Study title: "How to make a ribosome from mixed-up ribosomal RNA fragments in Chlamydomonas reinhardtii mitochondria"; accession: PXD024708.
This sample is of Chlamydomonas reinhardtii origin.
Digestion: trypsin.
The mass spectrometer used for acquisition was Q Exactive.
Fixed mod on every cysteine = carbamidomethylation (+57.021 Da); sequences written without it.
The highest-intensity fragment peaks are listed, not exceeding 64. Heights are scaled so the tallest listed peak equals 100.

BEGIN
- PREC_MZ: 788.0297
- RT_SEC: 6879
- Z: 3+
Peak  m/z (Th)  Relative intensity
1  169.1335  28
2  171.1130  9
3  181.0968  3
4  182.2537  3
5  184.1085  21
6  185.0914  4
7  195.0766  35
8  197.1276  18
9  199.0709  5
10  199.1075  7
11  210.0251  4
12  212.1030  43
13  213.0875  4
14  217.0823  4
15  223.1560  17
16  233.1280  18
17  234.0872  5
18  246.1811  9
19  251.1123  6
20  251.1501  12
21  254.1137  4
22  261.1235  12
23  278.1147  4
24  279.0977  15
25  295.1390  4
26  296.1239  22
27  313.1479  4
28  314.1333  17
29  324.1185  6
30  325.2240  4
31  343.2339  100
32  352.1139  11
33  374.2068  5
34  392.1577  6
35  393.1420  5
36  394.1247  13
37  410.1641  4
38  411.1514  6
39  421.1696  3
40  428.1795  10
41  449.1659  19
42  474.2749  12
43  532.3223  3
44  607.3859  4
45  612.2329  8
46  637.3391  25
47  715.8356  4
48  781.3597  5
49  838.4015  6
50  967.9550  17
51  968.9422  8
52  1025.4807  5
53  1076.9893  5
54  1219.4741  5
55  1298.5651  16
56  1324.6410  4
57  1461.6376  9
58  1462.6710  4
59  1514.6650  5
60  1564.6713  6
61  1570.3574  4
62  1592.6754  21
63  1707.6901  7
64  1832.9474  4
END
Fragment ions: y2 +VK 246.1811, y3 +P 343.2339, y4 +M 474.2749, y5 +Y 637.3391, y11++ 715.8356, y12++ +M 781.3597, y15++ +PYL 967.9550, b2 +NP 212.1030, b3 +T 313.1479, b4 +D 428.1795, y3-H2O 325.2240, b2-NH3 195.0766, b3-H2O 295.1390, b3-NH3 296.1239, b4-H2O 410.1641, b4-NH3 411.1514, a2 184.1085, internal-PV-CO 169.1335, internal-PT-CO 171.1130, internal-PT-H2O 181.0968, internal-DP-CO 185.0914, internal-PV 197.1276, internal-TD-H2O 199.0709, internal-PT 199.1075, internal-DP 213.0875, internal-TD 217.0823, internal-PY-CO 233.1280, internal-PY 261.1235, internal-DY 279.0977, internal-PTD 314.1333, internal-PYL 374.2068
Leading candidate: NPTDPYLMYREETDYMPVK - high
Mods: none
Molecular formula: C105H156N24O34S2
Calculated monoisotopic mass: 2361.0657 Da
Precursor mass error: +0.7 ppm
Share of listed intensity explained: 66%
Bonds covered: 9 of 18
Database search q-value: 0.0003
Protein match: Large ribosomal subunit protein uL3m (CHLRE_01g022250v5, A0A2K3E681)
Location: 394-412
Taxon: Chlamydomonas reinhardtii
Residues whose order the peaks leave open: N1-P2, P5-L7, Y9-D14, V18-K19